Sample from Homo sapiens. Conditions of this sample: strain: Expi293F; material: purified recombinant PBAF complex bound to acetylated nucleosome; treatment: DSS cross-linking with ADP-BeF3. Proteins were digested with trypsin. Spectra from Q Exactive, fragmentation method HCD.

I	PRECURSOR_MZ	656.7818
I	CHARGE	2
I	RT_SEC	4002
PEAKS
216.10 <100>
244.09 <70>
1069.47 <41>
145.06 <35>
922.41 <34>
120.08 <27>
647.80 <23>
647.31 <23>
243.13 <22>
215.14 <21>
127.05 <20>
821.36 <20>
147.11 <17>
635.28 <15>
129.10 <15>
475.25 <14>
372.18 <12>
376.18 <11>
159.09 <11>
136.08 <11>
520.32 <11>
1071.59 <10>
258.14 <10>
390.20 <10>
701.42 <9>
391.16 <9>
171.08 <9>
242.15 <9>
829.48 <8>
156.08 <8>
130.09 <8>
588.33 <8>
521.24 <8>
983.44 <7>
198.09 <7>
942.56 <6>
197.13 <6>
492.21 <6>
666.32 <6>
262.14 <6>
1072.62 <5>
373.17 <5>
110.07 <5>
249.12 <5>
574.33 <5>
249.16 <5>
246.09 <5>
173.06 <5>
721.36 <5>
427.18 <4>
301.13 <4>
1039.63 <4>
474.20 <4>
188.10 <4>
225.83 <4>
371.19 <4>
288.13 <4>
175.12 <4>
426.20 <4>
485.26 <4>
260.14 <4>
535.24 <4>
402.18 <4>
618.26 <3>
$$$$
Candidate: [Carbamidomethyl]-DAFTWNMNEK
Reliability: 80%
Could also be: D[Carbamidomethyl]AFTWNMNEK (5%)
These differ only in where the modification sits.
Protein's organism: Homo sapiens; Measured neutral mass: 1311.549 Da
Annotated peaks for the first candidate:
- y1 +K, 147.11
- y3 +NE, 390.20
- y4 +M, 521.24
- y5 +N, 635.28
- y6 +W, 821.36
- y7 +T, 922.41
- y8 +F, 1069.47
- y8++, 535.24
- b1 +[Carbamidomethyl]-D, 173.06
- b2 +A, 244.09
- b3 +F, 391.16
- b4 +T, 492.21
- y1-H2O, 129.10
- y1-NH3, 130.09
- y2-H2O, 258.14
- y3-NH3, 373.17
- y5-NH3, 618.26
- y6-H2O++, 402.18
- b4-H2O, 474.20
- a1, 145.06
- a2, 216.10
- internal-NM, 246.09
- internal-FT, 249.12
- internal-TW-CO, 260.14
- internal-TW, 288.13
- internal-WN, 301.13
- Imm-F, 120.08
- Imm-W, 159.09